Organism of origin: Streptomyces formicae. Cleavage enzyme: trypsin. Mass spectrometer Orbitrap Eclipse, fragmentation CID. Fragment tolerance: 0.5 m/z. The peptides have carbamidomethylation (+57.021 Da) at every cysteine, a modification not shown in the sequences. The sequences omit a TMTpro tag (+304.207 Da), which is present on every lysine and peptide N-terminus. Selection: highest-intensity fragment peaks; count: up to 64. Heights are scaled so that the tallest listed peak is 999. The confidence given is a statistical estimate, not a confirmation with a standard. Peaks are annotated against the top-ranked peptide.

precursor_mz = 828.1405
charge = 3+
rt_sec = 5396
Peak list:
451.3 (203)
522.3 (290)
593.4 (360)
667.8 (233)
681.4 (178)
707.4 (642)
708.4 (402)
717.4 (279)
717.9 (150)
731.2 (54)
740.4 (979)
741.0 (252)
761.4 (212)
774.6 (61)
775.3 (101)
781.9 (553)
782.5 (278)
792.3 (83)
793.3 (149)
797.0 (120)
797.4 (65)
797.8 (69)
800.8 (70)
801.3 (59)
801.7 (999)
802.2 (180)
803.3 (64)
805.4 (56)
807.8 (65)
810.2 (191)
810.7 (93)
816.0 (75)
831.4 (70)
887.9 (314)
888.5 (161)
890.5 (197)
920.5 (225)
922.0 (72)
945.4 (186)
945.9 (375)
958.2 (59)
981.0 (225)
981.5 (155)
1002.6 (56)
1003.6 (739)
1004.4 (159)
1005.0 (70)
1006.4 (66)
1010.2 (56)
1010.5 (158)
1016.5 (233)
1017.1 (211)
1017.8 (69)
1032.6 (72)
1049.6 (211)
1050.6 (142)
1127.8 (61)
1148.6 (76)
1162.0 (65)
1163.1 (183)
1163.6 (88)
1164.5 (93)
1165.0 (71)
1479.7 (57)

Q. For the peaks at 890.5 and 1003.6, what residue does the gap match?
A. Subtraction gives 113.1, which matches the residue mass of leucine or isoleucine (L/I) (113.1).

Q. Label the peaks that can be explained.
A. 451.3 -> y(1), 522.3 -> y(2), 593.4 -> y(3), 667.8 -> b(9)^2+, 708.4 -> y(4), 717.4 -> b(10)^2+, 740.4 -> y(11)^2+, 761.4 -> b(4), 781.9 -> b(11)^2+, 797.0 -> y(12)^2+, 831.4 -> b(12)^2+, 887.9 -> b(13)^2+, 890.5 -> b(5), 920.5 -> y(6), 945.9 -> b(14)^2+, 981.0 -> b(15)^2+, 1003.6 -> b(6), 1004.4 -> b(6) isotope, 1016.5 -> b(16)^2+, 1049.6 -> y(7), 1050.6 -> y(7) isotope, 1148.6 -> y(8), 1479.7 -> y(11)

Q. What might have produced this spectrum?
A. DLLDELPPHVEVIDAAK
Conf.: firm

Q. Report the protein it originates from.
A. Siroheme synthase (KY5_1339c, A0A291Q4C4), residues 208 to 224; number of other genes with the same peptide: 1.

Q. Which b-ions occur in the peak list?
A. b4, b5, b6, b9, b10, b11, b12, b13, b14, b15 and b16.